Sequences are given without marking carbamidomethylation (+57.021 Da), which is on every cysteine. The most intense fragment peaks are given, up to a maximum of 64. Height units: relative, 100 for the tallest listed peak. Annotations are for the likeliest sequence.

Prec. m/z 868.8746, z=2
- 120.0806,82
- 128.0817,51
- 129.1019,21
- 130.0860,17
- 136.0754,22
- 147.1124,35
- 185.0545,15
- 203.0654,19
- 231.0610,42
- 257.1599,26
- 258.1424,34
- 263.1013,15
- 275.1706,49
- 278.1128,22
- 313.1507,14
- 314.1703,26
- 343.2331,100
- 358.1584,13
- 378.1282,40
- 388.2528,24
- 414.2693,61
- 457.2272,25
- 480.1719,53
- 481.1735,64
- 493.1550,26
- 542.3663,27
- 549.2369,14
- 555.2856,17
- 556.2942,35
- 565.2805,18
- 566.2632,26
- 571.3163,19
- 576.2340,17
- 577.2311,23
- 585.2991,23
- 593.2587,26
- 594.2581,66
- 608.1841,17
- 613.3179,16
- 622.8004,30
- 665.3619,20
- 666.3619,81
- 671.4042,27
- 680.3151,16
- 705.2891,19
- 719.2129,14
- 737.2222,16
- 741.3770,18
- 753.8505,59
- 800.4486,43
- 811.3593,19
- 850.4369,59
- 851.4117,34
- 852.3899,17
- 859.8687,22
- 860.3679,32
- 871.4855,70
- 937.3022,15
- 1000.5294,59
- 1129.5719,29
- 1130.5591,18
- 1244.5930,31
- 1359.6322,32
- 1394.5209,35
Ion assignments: 120.0806 [immonium F]; 129.1019 [y1-18]; 130.0860 [y1-17]; 147.1124 [y1]; 203.0654 [a2]; 231.0610 [b2]; 258.1424 [internal EK]; 263.1013 [internal DF]; 343.2331 [y3]; 378.1282 [b3]; 414.2693 [y4]; 493.1550 [b4]; 542.3663 [y5]; 608.1841 [b5]; 622.8004 [y11^2+]; 671.4042 [y6]; 680.3151 [y12^2+]; 719.2129 [b6-18]; 737.2222 [b6]; 753.8505 [y13^2+]; 800.4486 [y7]; 811.3593 [y14^2+]; 859.8687 [p-18^2+]; 860.3679 [p-17^2+]; 871.4855 [y8]; 937.3022 [b8]; 1000.5294 [y9]; 1129.5719 [y10]; 1244.5930 [y11]; 1359.6322 [y12]; 1394.5209 [b12]
Leading candidate: DDFDDEEAEEKAPVK (0.99)
Modified residues: none
Formula: C73H109N17O32
Theoretical neutral mass: 1735.7425 Da
Source protein: Nucleophosmin (NPM1, P06748)
Position in protein: 179-193
Organism: Homo sapiens
Observed mass: 1735.735 Da

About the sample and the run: The sample comes from Homo sapiens. Ion dissociation was performed by HCD.